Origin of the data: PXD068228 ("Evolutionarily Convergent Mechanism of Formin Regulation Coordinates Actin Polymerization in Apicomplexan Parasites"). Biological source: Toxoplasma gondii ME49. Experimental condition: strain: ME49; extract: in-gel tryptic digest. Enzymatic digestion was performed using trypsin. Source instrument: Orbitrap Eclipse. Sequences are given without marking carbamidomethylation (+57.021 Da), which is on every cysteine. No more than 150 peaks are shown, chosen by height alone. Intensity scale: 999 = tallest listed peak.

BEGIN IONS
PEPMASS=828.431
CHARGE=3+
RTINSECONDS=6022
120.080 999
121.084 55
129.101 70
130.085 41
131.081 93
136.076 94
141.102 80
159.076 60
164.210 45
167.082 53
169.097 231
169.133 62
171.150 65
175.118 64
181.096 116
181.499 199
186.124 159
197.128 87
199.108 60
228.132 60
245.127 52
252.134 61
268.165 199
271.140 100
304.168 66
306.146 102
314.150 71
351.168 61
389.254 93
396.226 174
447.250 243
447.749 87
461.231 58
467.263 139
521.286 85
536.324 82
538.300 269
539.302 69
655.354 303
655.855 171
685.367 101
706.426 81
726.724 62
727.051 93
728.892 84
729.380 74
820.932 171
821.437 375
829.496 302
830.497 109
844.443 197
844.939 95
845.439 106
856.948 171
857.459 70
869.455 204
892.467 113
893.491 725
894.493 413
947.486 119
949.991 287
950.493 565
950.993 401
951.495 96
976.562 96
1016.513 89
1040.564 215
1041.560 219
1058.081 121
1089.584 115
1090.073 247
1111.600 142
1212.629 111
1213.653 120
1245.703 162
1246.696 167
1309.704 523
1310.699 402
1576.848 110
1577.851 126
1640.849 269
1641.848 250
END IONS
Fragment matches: 389.254 = y4; 536.324 = y5; 893.491 = y8; 447.250 = y8^2+; 1040.564 = y9; 1111.600 = y10; 1212.629 = y11; 1309.704 = y12; 655.354 = y12^2+; 728.892 = y13^2+; 1640.849 = y15; 820.932 = y15^2+; 1089.584 = y21^2+; 726.724 = y21^3+; 159.076 = b2; 306.146 = b3; 129.101 = y1-H2O; 130.085 = y1-NH3; 829.496 = y8-CH4SO; 976.562 = y9-CH4SO; 1245.703 = y12-CH4SO; 1576.848 = y15-CH4SO; 947.486 = y18-NH3^2+; 131.081 = a2; 141.102 = int PA-CO; 169.097 = int PA; 181.096 = int PT-H2O; 186.124 = int GK; 199.108 = int PT; 245.127 = int FP; 268.165 = int PAV; 271.140 = int QAA; 396.226 = int PAVQ; 467.263 = int PAVQA; 538.300 = int PAVQAA; 120.080 = imm F; 121.084 = imm F 13C; 447.749 = y8^2+ 13C; 539.302 = int PAVQAA 13C; 655.855 = y12^2+ 13C; 830.497 = y8-CH4SO 13C; 894.493 = y8 13C; 1041.560 = y9 13C; 1246.696 = y12-CH4SO 13C; 1310.699 = y12 13C; 1577.851 = y15-CH4SO 13C; 1641.848 = y15 13C
Peptide call: SAFPAVQAAPSFPTAFPM[Oxidation]IFGGKK
Confidence: good
Other contenders: n/a
Chemical formula: C118H175N27O30S | Theoretical neutral mass: 2482.2719 Da | Matched intensity: 65% | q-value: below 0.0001 | Protein: Tryptophan--tRNA ligase, cytoplasmic (TGME49_288360, A0A125YPR4) | Protein positions: 494-517 | Protein's organism: Toxoplasma gondii | Observed mass: 2482.271 Da | Order taken from the database: S1-A2, P4-A9, P10-S11, P17-I19, G21-K24